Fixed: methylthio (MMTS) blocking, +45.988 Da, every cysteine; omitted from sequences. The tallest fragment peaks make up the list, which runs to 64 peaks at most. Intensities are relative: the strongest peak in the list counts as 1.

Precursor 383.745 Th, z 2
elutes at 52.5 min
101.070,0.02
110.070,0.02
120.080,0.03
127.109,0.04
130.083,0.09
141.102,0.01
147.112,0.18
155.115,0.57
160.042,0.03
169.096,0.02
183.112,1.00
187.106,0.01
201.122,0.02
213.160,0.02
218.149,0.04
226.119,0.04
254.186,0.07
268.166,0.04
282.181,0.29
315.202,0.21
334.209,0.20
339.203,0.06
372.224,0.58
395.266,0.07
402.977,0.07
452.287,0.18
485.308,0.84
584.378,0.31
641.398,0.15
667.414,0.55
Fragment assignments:
  183.112 b2
  485.308 y5
  372.224 y4
  155.115 a2
  584.378 y6
  282.181 b3
  315.202 y3
  147.112 y1
  452.287 b5
  641.398 y7
  395.266 b4
  254.186 a3
  339.203 int(LGPA)
  218.149 y2
  268.166 int(LGP)
  226.119 int(GPA)
  201.122 y2-NH3
  213.160 int(VL)
  169.096 int(PA)
  141.102 int(PA-CO)
Likeliest peptide: [Delta:H(2)C(2)]-VGVLGPAK [0.80]; else something else [0.20]

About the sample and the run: In terms of species, the sample is from Heligmosomoides polygyrus bakeri. Sample conditions: material: excretory-secretory products; time: L4 stage (6 days post infection). The sample was digested using trypsin. The experiment used LTQ Orbitrap Elite as its mass spectrometer.